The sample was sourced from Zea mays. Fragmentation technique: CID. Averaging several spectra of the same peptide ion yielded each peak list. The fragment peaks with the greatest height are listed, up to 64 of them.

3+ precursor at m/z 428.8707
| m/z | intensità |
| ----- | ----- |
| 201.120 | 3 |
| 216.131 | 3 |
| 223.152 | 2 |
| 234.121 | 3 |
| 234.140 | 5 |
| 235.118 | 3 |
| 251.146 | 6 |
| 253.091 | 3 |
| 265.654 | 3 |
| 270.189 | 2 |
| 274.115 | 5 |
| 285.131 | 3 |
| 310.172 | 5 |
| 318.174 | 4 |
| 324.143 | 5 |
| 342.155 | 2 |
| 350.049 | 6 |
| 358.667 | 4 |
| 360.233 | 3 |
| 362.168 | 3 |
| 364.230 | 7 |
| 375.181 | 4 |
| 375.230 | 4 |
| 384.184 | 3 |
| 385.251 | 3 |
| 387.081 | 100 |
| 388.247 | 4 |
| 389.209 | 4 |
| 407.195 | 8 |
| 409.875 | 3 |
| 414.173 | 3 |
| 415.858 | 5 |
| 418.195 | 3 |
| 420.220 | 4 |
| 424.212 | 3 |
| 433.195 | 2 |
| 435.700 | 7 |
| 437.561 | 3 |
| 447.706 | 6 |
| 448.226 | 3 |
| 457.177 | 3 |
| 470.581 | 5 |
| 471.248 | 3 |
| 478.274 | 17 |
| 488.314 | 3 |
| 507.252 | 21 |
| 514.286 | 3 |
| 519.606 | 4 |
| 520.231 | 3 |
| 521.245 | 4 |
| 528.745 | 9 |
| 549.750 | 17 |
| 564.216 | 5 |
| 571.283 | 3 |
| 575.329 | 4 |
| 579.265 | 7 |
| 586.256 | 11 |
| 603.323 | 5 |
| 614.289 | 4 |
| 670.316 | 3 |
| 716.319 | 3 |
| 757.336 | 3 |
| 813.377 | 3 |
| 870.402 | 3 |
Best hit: LDWGPHMIC(cam)R
Est. probability: 99%
Close rivals: none in contention
Mods: carbamidomethylation on C9 | Calculated mass: 1283.5903 Da | Explained intensity: 16% | Cleavages seen: 7 of 9
Peak assignments: 201.120 = a2, 358.667 = y5^2, 407.195 = y6^2, 435.700 = y7^2, 448.226 = y3, 520.231 = y8-NH3^2, 528.745 = y8^2, 579.265 = y4, 586.256 = y9^2, 716.319 = y5, 813.377 = y6, 870.402 = y7